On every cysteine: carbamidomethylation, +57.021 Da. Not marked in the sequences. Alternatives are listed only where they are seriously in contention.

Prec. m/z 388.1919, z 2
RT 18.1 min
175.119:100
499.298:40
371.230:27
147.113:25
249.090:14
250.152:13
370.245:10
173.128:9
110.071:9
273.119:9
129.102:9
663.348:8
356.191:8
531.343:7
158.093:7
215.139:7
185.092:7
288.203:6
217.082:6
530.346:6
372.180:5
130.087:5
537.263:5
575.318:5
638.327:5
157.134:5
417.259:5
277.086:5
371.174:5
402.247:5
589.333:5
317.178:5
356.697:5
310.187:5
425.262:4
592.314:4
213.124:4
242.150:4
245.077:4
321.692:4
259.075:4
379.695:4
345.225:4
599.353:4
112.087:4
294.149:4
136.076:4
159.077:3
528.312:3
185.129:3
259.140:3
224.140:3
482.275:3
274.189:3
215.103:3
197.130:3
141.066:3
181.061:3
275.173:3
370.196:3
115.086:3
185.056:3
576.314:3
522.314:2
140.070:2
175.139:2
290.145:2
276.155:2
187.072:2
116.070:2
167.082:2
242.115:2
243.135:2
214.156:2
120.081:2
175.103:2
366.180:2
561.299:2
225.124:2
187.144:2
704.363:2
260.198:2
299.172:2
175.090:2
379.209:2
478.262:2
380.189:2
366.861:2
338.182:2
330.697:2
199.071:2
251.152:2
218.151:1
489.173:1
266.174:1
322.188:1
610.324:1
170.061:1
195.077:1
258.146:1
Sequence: M(+15.99)EPGGLR
Posterior probability: 0.99
Runners-up: none found
Mods: oxidation on M1 | Calculated monoisotopic mass: 774.3694 Da | Precursor mass error: -0.2 ppm | Matched intensity: 39% | Bonds covered: 5 of 6 | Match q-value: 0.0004 | Protein: F-box only protein 50 (NCCRP1, Q6ZVX7) | Position in protein: 254-260 | Taxon: Homo sapiens
Fragment matches: 175.119 y1+; 288.203 y2+; 345.225 y3+; 402.247 y4+; 499.298 y5+; 250.152 y5++; 277.086 b2+; 158.093 y1-NH3+; 482.275 y5-NH3+; 610.324 y6-H2O+; 259.075 b2-H2O+; 537.263 b6-CH4SO+; 249.090 a2+; 356.191 precursor-CH4SO++; 112.087 R-NH3 immonium

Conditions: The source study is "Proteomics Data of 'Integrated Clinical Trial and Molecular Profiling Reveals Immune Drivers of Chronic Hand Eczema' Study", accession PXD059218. Species sampled: Homo sapiens. This study profiled chronic hand eczema patients and ran a placebo-controlled trial of dupilumab over 16 weeks. Shotgun proteomics was done on lesional skin biopsies at baseline and week 16, and on serum from patients and healthy donors. Sample conditions: material: skin. Proteins were cut into peptides with trypsin. Acquired on Orbitrap Exploris 480 with HCD.